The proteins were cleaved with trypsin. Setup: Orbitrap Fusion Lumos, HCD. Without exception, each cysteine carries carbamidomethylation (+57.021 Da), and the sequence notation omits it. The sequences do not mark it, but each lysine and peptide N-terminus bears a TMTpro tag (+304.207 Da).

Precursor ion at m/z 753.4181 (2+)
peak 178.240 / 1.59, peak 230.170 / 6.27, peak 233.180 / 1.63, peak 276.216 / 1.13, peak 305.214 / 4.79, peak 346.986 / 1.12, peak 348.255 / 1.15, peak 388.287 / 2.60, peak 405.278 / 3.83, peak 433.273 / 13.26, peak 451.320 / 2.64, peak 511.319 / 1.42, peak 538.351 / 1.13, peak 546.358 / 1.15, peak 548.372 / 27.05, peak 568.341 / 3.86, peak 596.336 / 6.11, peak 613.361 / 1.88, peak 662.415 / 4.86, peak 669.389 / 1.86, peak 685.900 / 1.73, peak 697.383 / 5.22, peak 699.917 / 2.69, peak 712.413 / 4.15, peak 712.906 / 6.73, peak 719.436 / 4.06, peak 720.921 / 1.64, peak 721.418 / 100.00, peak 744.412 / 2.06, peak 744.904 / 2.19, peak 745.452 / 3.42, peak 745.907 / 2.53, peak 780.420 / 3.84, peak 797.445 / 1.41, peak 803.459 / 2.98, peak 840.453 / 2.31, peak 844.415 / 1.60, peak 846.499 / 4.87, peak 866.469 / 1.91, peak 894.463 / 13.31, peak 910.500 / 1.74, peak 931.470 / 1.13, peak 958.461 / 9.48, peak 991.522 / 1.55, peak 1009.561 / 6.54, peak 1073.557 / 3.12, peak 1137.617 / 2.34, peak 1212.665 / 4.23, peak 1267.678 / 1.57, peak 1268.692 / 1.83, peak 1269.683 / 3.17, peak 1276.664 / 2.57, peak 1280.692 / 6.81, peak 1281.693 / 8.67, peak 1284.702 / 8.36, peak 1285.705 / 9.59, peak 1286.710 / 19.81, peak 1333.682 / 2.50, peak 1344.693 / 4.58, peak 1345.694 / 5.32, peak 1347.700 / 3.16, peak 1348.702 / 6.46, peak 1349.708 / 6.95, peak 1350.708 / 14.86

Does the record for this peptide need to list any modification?
Yes. What should be reported: oxidation on M4.

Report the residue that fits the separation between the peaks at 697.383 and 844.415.
The gap equals 147.032 and corresponds to methionine (M) with oxidation, which has a residue mass of 147.035.

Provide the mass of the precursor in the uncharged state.
1504.822 Da, which is the difference m/z − 1.00728 multiplied by 2.

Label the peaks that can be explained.
451.320 y1 +K; 548.372 y2 +P; 662.415 y3 +N; 910.500 y5 +TM(ox); 1073.557 y6 +Y; 433.273 b1 +Q; 596.336 b2 +Y; 697.383 b3 +T; 844.415 b4 +M(ox); 958.461 b5 +N; 745.452 y4-64; 846.499 y5-64; 1009.561 y6-64; 780.420 b4-64; 894.463 b5-64; 991.522 b6-64; 405.278 a1; 568.341 a2; 669.389 a3; 721.418 parent-64^2; 744.412 parent-18^2; 744.904 parent-17^2; 305.214 intact tag

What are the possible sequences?
QYTM(ox)NPK
How sure: almost certain
Runners-up: none

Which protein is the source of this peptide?
Cytoplasmic dynein 2 heavy chain 1 (DYNC2H1, Q8NCM8), residues 2005 to 2011.

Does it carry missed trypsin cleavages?
The peptide contains none.

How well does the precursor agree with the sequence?
The theoretical value, m/z 753.4175, yields a relative error of +0.8 ppm.

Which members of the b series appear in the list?
b1, b2, b3, b4 and b5.